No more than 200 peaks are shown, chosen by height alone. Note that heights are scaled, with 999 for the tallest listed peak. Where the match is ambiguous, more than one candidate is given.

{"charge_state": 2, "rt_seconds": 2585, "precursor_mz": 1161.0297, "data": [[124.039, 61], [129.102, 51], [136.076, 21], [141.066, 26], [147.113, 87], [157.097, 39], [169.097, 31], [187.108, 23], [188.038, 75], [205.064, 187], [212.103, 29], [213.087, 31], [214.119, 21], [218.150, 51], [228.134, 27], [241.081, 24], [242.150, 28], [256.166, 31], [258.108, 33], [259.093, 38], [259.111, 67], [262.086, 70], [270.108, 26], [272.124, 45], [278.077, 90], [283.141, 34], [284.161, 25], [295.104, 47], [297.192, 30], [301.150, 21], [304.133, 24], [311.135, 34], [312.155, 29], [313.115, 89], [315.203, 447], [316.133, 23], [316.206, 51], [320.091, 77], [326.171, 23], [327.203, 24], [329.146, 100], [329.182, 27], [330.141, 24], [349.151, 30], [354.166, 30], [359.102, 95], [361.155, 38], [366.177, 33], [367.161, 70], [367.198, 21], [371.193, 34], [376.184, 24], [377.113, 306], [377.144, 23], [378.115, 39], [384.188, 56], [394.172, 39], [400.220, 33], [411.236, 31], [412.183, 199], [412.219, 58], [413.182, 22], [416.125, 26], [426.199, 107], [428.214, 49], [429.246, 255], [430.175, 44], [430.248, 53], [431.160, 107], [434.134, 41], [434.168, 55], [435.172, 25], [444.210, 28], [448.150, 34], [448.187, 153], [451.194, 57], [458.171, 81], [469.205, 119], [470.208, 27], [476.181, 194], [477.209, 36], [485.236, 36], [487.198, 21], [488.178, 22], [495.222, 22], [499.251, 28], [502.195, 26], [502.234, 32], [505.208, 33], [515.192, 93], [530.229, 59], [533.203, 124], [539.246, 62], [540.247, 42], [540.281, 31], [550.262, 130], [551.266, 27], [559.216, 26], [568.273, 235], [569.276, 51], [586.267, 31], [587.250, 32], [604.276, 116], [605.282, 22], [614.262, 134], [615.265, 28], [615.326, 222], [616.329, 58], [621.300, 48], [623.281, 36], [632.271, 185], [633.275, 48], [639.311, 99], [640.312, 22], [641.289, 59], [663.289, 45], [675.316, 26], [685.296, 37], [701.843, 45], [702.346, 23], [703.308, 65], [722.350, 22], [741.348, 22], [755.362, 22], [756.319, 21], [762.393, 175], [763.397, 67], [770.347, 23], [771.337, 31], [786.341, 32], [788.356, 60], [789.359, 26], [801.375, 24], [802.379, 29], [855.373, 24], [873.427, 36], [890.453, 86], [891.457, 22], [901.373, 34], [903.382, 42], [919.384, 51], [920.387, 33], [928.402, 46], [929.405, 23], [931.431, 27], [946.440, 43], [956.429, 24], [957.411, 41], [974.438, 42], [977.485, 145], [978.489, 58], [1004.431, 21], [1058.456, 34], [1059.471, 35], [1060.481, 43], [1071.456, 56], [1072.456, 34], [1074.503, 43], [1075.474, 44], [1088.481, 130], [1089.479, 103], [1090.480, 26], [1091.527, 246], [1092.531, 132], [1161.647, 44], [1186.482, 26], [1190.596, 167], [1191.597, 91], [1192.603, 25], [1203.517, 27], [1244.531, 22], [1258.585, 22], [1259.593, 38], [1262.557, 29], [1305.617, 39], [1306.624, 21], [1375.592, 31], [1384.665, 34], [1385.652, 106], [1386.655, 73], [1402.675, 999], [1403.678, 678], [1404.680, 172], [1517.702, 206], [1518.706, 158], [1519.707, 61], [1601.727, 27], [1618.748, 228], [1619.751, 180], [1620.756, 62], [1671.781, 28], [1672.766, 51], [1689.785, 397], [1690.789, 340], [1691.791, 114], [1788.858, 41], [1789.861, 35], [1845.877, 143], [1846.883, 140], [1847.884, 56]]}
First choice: GM[Oxidation]GDVGVATDPDVNSQFWNPAK
Estimated probability: 99%
Mods: oxidation on M2; Intensity explained: 75%; Bond coverage: 20 of 21; Specificity: one end was not made by the enzyme; Order not shown by the fragments: G1-M2
Matched peaks:
129.102: y1-H2O+
141.066: b2-CH4SO+
147.113: y1+
157.097: internal VG
169.097: internal PA
205.064: b2+
212.103: internal NP
213.087: internal DP
214.119: internal VN
218.150: y2+
228.134: internal GVA
256.166: internal VGV
262.086: b3+
272.124: internal GDV
283.141: internal NPA
297.192: y3-H2O+
301.150: internal VNS
312.155: internal PDV
313.115: b4-CH4SO+
315.203: y3+
316.206: y3+ 13C
320.091: internal M[Oxidation]GD
327.203: internal VGVA
329.146: internal DVN
329.182: internal GVAT
330.141: internal NSQ
359.102: b4-H2O+
371.193: internal DVGV
377.113: b4+
378.115: b4+ 13C
411.236: y4-H2O+
412.183: b5-CH4SO+
412.219: y4-NH3+
413.182: b5-CH4SO+ 13C
426.199: internal PDVN
429.246: y4+
430.248: y4+ 13C
448.187: a5+
458.171: b5-H2O+
469.205: b6-CH4SO+
470.208: b6-CH4SO+ 13C
476.181: b5+
477.209: internal NSQF
505.208: a6+
515.192: b6-H2O+
533.203: b6+
568.273: b7-CH4SO+
569.276: b7-CH4SO+ 13C
604.276: a7+
605.282: a7+ 13C
614.262: b7-H2O+
615.265: b7-H2O+ 13C
615.326: y5+
616.329: y5+ 13C
632.271: b7+
633.275: b7+ 13C
639.311: b8-CH4SO+
640.312: b8-CH4SO+ 13C
641.289: internal PDVNSQ
675.316: a8+
685.296: b8-H2O+
701.843: y12++
702.346: y12++ 13C
703.308: b8+
762.393: y6+
763.397: y6+ 13C
786.341: b9-H2O+
873.427: y7-NH3+
890.453: y7+
891.457: y7+ 13C
901.373: b10-H2O+
919.384: b10+
920.387: b10+ 13C
977.485: y8+
978.489: y8+ 13C
1074.503: y9-NH3+
1091.527: y9+
1092.531: y9+ 13C
1190.596: y10+
1191.597: y10+ 13C
1192.603: y10+ 13C2
1305.617: y11+
1306.624: y11+ 13C
1384.665: y12-H2O+
1385.652: y12-NH3+
1386.655: y12-NH3+ 13C
1402.675: y12+
1403.678: y12+ 13C
1404.680: y12+ 13C2
1517.702: y13+
1518.706: y13+ 13C
1519.707: y13+ 13C2
1601.727: y14-NH3+
1618.748: y14+
1619.751: y14+ 13C
1620.756: y14+ 13C2
1671.781: y15-H2O+
1672.766: y15-NH3+
1689.785: y15+
1690.789: y15+ 13C
1691.791: y15+ 13C2
1788.858: y16+
1789.861: y16+ 13C
1845.877: y17+
1846.883: y17+ 13C
1847.884: y17+ 13C2

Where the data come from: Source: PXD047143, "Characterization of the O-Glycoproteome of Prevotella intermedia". Sample organism: Prevotella intermedia ATCC 25611 = DSM 20706. Sample details: strain: ATCC 25611. The protease used was trypsin. The instrument was Orbitrap Fusion Lumos.